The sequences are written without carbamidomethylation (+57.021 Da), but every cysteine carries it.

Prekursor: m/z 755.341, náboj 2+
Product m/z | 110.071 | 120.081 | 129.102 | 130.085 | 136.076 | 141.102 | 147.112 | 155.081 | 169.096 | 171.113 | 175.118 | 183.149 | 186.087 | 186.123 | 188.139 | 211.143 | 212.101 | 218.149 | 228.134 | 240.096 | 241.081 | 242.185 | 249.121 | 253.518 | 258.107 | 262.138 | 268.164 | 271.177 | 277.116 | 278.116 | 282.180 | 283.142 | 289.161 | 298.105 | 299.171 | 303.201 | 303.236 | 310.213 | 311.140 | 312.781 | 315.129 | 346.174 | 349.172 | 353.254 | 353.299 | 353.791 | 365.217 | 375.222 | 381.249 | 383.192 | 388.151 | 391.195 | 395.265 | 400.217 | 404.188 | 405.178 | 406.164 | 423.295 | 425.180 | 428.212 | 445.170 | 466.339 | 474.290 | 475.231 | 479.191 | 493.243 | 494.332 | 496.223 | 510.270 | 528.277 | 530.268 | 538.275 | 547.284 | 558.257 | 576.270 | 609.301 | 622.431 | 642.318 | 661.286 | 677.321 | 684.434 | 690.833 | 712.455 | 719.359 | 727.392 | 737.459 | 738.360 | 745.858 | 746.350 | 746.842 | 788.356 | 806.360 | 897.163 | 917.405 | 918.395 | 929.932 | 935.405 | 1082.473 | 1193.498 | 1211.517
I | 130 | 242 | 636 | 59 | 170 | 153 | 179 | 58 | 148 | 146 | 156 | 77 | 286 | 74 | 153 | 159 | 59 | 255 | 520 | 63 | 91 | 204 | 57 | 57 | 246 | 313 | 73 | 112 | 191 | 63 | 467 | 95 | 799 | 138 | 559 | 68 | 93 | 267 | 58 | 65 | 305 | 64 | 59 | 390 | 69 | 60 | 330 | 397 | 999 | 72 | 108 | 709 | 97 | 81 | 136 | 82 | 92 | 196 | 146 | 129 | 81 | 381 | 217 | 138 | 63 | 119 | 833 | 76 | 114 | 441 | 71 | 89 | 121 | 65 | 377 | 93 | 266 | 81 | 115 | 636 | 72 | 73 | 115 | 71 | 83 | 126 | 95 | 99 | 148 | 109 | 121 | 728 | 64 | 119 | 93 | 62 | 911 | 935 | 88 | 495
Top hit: LGQEFEETTADNR
Assignment confidence: confident, 99%
Could also be: -
Mods: none | Chemical formula: C62H96N18O26 | Calculated mass: 1508.6743 Da | Matched intensity: 35% | Bond coverage: 11 of 12 | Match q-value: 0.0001 | Protein match: Myelin P2 protein (PMP2, P02689) | Precursor neutral mass: 1508.667 Da | Order not fixed by the main ion series: L1-G2
Peak identities: 175.118 [y1 +R], 289.161 [y2 +N], 404.188 [y3 +D], 475.231 [y4 +A], 576.270 [y5 +T], 677.321 [y6 +T], 806.360 [y7 +E], 935.405 [y8 +E], 1082.473 [y9 +F], 1211.517 [y10 +E], 171.113 [b2 +LG], 299.171 [b3 +Q], 428.212 [b4 +E], 788.356 [y7-H2O], 1193.498 [y10-H2O], 661.286 [y11-H2O++], 558.257 [b5-NH3], 271.177 [a3], 400.217 [a4], 315.129 [GQE internal], 405.178 [QEF internal], 120.081 [imm F]

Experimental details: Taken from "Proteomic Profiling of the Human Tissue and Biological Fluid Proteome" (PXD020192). Sample species: Homo sapiens. The proteins were cleaved with trypsin. These are HCD spectra acquired on Q Exactive HF.